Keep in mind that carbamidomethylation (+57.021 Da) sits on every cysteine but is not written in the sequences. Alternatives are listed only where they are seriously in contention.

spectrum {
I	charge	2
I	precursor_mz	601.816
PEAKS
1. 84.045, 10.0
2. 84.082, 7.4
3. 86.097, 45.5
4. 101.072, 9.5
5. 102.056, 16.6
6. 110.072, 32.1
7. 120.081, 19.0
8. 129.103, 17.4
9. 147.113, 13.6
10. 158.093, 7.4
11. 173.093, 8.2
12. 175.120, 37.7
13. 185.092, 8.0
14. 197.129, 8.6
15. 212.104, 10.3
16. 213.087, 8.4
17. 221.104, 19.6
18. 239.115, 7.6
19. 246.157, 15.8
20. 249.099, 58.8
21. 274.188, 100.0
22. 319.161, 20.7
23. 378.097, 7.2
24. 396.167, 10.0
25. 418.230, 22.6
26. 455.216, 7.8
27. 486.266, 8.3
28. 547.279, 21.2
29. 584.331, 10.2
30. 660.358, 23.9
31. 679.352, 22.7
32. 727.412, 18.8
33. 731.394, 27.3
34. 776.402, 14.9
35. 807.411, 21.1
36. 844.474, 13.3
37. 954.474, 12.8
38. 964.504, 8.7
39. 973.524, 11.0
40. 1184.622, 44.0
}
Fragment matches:
  147.113 y1 +K
  319.161 y3 +GD
  418.230 y4 +V
  547.279 y5 +E
  660.358 y6 +L
  731.394 y7 +A
  844.474 y8 +L
  973.524 y9 +E
  129.103 y1-H2O
  212.104 b2-H2O
  213.087 b2-NH3
  455.216 b4-NH3
  101.072 a1
  84.045 E-H2O immonium
  84.082 K-NH3 immonium
  86.097 L/I immonium
  102.056 E immonium
Ranked matches:
- QTELALEVGDK (confidence 99%)
Monoisotopic mass: 1201.6190 Da
Share of listed intensity explained: 36%
Bond coverage: 8 of 10
Source protein: Proline--tRNA ligase (proS1, A0ABY3YXE9)
Residues: 487-497
Measured neutral mass: 1201.617 Da
Order not shown by the fragments: Q1-T2, G9-D10

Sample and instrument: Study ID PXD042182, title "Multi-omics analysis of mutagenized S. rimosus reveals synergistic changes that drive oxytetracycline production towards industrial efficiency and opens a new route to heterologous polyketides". Organism: Streptomyces rimosus subsp. rimosus. Conditions of this sample: material: cells. Protein cleavage by trypsin. MS instrument: Q Exactive HF. Fragment m/z values are singly charged equivalents where a charge could be assigned, and as recorded otherwise.